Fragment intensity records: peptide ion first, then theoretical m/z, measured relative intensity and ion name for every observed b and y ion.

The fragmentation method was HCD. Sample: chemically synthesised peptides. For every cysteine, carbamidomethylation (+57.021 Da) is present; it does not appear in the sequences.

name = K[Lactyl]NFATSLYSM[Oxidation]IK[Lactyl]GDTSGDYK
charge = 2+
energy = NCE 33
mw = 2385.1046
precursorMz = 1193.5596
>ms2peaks
842.353 | 1.00 y8+
462.235 | 0.97 b3+
315.166 | 0.94 b2+
670.304 | 0.56 y6+
1042.469 | 0.55 y9+
310.176 | 0.43 y2+
147.113 | 0.37 y1+
1155.553 | 0.33 y10+
1389.620 | 0.29 y12+
1552.684 | 0.26 y13+
569.257 | 0.24 y5+
482.225 | 0.22 y4+
785.331 | 0.21 y7+

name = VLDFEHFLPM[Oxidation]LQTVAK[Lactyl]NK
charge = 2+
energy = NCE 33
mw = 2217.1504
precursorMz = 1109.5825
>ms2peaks
1001.509 | 1.00 b8+
888.425 | 0.88 b7+
741.357 | 0.67 b6+
532.309 | 0.66 y4+
1217.656 | 0.52 y10+
261.156 | 0.40 y2+
461.272 | 0.36 y3+
732.425 | 0.25 y6+
328.187 | 0.25 b3+
631.377 | 0.16 y5+
1330.740 | 0.16 y11+
1003.506 | 0.12 y16++
213.160 | 0.12 b2+
604.298 | 0.10 b5+
1477.808 | 0.10 y12+
1245.597 | 0.10 b10+
807.937 | 0.08 y13++
794.397 | 0.07 b13++
1486.740 | 0.06 b12+
623.302 | 0.06 b10++
147.113 | 0.06 y1+
1614.867 | 0.06 y13+
1358.681 | 0.05 b11+
1757.893 | 0.05 b15+
1120.603 | 0.04 y9+
1587.788 | 0.04 b13+
475.255 | 0.04 b4+
1098.562 | 0.03 b9+
1686.856 | 0.03 b14+
679.844 | 0.02 b11++

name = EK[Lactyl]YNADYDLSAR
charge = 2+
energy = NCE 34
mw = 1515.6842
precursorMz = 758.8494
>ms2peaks
1187.533 | 1.00 y10+
1024.469 | 0.74 y9+
910.427 | 0.52 y8+
839.389 | 0.51 y7+
724.362 | 0.49 y6+
446.272 | 0.46 y4+
175.119 | 0.35 y1+
330.166 | 0.34 b2+
561.299 | 0.19 y5+
333.188 | 0.17 y3+
246.156 | 0.07 y2+
493.229 | 0.06 b3+
678.309 | 0.02 b5+

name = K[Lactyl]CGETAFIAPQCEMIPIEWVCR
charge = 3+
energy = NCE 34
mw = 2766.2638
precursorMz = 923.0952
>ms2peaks
175.119 | 1.00 y1+
979.455 | 0.61 b8+
418.175 | 0.52 b3+
859.397 | 0.36 y13++
1332.644 | 0.13 y10+

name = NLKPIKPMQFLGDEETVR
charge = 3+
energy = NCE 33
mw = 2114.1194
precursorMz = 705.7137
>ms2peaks
805.369 | 1.00 y7+
1421.673 | 0.94 y12+
918.453 | 0.51 y8+
1065.521 | 0.45 y9+
228.134 | 0.39 b2+
775.388 | 0.34 y13++
175.119 | 0.33 y1+
880.456 | 0.33 y15++
633.320 | 0.30 y5+
1193.580 | 0.19 y10+
944.503 | 0.13 y16++
375.235 | 0.11 y3+
711.340 | 0.11 y12++
504.278 | 0.10 y4+
1324.620 | 0.07 y11+
1549.768 | 0.06 y13+
566.366 | 0.04 b5+
356.229 | 0.04 b3+
831.930 | 0.04 y14++
599.344 | 0.04 b10++
921.477 | 0.03 b16++
396.261 | 0.03 b7++
453.282 | 0.03 b4+
694.461 | 0.03 b6+
274.187 | 0.03 y2+